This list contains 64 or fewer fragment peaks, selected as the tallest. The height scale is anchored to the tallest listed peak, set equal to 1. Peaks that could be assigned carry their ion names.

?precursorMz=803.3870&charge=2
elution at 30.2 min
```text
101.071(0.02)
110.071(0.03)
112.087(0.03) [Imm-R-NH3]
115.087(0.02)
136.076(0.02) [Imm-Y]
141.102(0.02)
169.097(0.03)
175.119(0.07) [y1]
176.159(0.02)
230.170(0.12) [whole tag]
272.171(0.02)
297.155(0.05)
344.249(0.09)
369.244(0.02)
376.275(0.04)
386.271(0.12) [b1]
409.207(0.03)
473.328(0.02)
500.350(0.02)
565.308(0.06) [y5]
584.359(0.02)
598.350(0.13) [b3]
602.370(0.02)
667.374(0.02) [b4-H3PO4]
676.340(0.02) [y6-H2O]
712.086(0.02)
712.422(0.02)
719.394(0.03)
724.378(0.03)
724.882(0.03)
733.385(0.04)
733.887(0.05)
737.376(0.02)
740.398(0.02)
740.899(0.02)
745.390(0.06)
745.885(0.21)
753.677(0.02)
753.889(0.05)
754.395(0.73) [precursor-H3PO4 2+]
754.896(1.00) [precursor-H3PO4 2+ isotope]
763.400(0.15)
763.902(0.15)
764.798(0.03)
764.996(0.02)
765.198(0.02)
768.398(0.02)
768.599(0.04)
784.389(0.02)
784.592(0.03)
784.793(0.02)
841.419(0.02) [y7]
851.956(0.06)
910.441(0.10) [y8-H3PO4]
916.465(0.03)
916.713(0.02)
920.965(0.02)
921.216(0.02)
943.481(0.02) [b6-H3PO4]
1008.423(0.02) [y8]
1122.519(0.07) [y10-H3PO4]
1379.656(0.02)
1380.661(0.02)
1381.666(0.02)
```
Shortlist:
1) (+229.16)-RPDS(+79.97)FEGLGYR, 99%
Modifications: a TMT 6/10/11-plex tag on the N-terminus and phosphorylation on S4; Error: +2.7 ppm; Matched intensity: 60%; Bonds covered: 5 of 10; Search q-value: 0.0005; Protein: Mitochondrial outer membrane protein SLC25A46 (slc25a46, Q6DGU5); Organism: Danio rerio; Measured neutral mass: 1604.759 Da

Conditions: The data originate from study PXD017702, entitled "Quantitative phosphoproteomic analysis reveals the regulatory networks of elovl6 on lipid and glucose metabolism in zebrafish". The biological material was derived from Danio rerio. Sample details: material: liver; extract: IMAC phosphopeptide enrichment; tmt mix: wild type and elovl6 knockout livers. Cleaved with trypsin. Instrument used: Q Exactive Plus. Fragmentation used: HCD.